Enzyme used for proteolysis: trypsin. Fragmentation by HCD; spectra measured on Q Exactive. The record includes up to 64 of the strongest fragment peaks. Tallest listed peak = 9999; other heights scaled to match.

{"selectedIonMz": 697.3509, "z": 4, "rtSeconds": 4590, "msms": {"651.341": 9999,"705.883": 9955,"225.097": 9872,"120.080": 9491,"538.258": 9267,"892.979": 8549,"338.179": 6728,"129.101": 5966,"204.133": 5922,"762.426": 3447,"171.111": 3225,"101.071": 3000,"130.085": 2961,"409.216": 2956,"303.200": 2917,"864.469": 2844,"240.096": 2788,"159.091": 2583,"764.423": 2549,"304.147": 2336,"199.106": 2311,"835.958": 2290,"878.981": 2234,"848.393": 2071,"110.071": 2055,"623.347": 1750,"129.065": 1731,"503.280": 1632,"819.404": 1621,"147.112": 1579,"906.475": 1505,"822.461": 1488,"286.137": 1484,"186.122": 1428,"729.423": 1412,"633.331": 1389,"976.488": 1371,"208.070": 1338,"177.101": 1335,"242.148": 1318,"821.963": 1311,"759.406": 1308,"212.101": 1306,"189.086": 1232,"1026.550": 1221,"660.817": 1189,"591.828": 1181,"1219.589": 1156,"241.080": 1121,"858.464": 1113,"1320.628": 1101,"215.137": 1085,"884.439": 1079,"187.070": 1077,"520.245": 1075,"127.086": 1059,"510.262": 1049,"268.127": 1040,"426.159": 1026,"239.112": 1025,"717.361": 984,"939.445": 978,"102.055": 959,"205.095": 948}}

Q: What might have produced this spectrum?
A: SHIAEILQQEGFITGWKTEDAEVGK
Assignment confidence: confident

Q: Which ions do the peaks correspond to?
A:
101.071,immonium Q
102.055,immonium E
110.071,immonium H
120.080,immonium F
129.101,y1-H2O
130.085,y1-NH3
147.112,y1
159.091,immonium W
177.101,internal GF-CO
186.122,y2-H2O
187.070,internal EG
204.133,y2
205.095,internal GF
215.137,internal IT
225.097,b2
242.148,internal LQ
268.127,internal EVG-H2O
286.137,internal EVG
303.200,y3
338.179,b3
409.216,b4
503.280,y5
510.262,a5
520.245,b5-H2O
538.258,b5
623.347,a6
633.331,b6-H2O
651.341,b6
660.817,y12^2
717.361,y13^2
764.423,b7
819.404,y15^2
848.393,y8
939.445,y17-NH3^2
976.488,y9
1219.589,y11
1320.628,y12

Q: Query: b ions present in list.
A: b2, b3, b4, b5, b6 and b7.

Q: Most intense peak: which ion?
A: The ion b6 gives the peak at m/z 651.341; it corresponds to the first 6 residues (SHIAEI), charge 1+.